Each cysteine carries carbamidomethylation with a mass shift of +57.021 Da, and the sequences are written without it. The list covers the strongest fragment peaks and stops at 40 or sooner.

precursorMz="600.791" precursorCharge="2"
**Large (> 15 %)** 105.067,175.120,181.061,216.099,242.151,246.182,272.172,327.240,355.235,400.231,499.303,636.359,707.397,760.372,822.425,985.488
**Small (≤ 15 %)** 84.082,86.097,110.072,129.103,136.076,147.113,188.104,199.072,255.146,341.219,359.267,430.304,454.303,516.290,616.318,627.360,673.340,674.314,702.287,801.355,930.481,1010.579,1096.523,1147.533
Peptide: SQYDAHVQPR - 99%
Backbone bonds with an ion: 8 of 9
Species: Streptomyces rimosus
Order taken from the database: S1-Q2
Explained peaks:
- 985.488: y8
- 216.099: b2
- 707.397: y6
- 822.425: y7
- 636.359: y5
- 499.303: y4
- 272.172: y2
- 400.231: y3
- 175.120: y1
- 1096.523: y9-NH3
- 110.072: Imm-H
- 199.072: b2-NH3
- 136.076: Imm-Y
- 702.287: b6
- 255.146: y2-NH3
- 188.104: a2
- 801.355: b7

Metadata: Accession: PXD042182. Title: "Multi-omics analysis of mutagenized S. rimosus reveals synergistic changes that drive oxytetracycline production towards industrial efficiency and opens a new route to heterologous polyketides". The biological source of the sample is Streptomyces rimosus subsp. rimosus. Peptides were produced with trypsin as the protease. Data acquired on Q Exactive HF. Note that fragments of known charge are reported as if singly charged.